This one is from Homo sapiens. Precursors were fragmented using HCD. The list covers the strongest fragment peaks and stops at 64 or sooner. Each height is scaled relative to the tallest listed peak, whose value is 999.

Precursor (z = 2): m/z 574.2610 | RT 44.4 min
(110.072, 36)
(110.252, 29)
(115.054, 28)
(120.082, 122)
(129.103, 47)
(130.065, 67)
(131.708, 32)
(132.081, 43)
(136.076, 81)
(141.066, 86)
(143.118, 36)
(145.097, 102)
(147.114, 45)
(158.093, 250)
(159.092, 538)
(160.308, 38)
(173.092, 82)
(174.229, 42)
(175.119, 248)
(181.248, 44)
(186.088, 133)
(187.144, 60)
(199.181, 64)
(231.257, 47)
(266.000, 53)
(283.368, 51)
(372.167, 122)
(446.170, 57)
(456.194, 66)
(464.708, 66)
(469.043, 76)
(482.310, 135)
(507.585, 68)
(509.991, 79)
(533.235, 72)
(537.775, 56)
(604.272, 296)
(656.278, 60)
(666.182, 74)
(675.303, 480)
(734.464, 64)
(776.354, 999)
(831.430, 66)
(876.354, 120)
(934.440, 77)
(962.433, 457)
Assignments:
175.119 y1
533.235 y4
604.272 y5
675.303 y6
776.354 y7
962.433 y8
186.088 b2
372.167 b3
158.093 a2
145.097 TA-CO internal
173.092 TA internal
159.092 Imm-W
Matches:
- NAWTAAENDR - 99%
Elemental formula: C47H70N16O18
Calculated mass: 1146.5054 Da
From protein: EGF-like repeat and discoidin I-like domain-containing protein 3 (EDIL3, O43854)